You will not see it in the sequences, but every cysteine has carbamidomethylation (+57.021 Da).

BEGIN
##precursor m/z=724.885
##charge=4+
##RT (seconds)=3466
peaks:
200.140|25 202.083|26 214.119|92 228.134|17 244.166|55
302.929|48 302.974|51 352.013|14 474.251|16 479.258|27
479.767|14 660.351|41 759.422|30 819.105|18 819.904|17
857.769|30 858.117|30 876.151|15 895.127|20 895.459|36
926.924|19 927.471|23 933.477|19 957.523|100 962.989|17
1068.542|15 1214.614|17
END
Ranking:
* VNLDSEQAVKEEKIVEQPTVSVTEPK | strong, 90%
PTMs: none; Share of listed intensity explained: 61%; Bonds covered: 8 of 25; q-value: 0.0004; Protein match: DNA polymerase delta subunit 3 (POLD3, Q15054); Taxon: Homo sapiens; Neutral mass: 2895.511 Da; Residues the ladder does not order: V1-N2, L3-D4, S5-V15, E16-Q17, P18-T19, S21-V22, T23-E24, P25-K26
Peak identities: {"957.523": "y(9)", "214.119": "b(2)", "244.166": "y(2)", "660.351": "y(6)", "895.459": "y(24)^3 isotope", "759.422": "y(7)", "479.258": "y(9)^2", "200.140": "int NL-CO", "895.127": "y(24)^3", "819.105": "y(22)^3", "1214.614": "y(11)", "228.134": "int NL", "474.251": "y(4)", "1068.542": "y(10)-NH3"}

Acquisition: The biological source of the sample is Homo sapiens. Conditions of this sample: strain: HEK293; material: cells; extract: FLAG immunoprecipitation. For digestion, trypsin was used. The instrument in this experiment was Q Exactive HF; ions were fragmented by HCD.